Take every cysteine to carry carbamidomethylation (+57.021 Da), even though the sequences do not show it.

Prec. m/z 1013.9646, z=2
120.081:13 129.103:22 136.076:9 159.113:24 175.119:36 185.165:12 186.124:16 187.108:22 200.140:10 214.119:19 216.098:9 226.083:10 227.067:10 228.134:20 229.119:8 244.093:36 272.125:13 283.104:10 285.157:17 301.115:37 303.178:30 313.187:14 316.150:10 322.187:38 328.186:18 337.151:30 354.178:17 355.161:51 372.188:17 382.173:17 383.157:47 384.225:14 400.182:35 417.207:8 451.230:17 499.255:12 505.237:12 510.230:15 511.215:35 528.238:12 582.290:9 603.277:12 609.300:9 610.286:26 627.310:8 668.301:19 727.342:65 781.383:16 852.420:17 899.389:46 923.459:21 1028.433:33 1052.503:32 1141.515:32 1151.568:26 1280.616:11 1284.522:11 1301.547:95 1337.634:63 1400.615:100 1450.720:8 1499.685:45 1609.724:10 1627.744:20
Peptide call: QDGVQVVCLEGDFEEFR
Certainty: 99%
Could also be: none
Calculated mass: 2025.9102 Da; Precursor mass error: +2.2 ppm; Matched intensity: 63%; Cleavages seen: 13 of 16; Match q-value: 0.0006; Species: Spodoptera frugiperda; Stretches of unproven order: Q1-D2, G11-D12, F13-E14
Peak assignments:
  120.081 imm. F
  175.119 y1
  200.140 internal-VQ-CO
  216.098 a2
  226.083 b2-H2O
  227.067 b2-NH3
  228.134 internal-VQ
  244.093 b2
  272.125 internal-DGV
  283.104 b3-H2O
  285.157 internal-GVQ
  301.115 b3
  322.187 y2
  372.188 a4
  382.173 b4-H2O
  383.157 b4-NH3
  384.225 internal-GVQV
  400.182 b4
  451.230 y3
  510.230 b5-H2O
  511.215 b5-NH3
  528.238 b5
  609.300 b6-H2O
  610.286 b6-NH3
  627.310 b6
  727.342 y5
  899.389 y7
  1028.433 y8
  1141.515 y9
  1284.522 y10-NH3
  1301.547 y10
  1400.615 y11
  1499.685 y12
  1609.724 y13-H2O
  1627.744 y13

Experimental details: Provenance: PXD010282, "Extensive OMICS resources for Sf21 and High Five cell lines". Species in the dataset: Spodoptera frugiperda and Trichoplusia ni. Experimental condition: strain: Sf21; material: cells; extract: tryptic peptides, high pH reversed-phase prefractionated; method: MaxQuant Andromeda peak list, HCD FTMS. Protein digestion was performed with trypsin. Charge deconvolution was applied to those fragments whose charge was readable.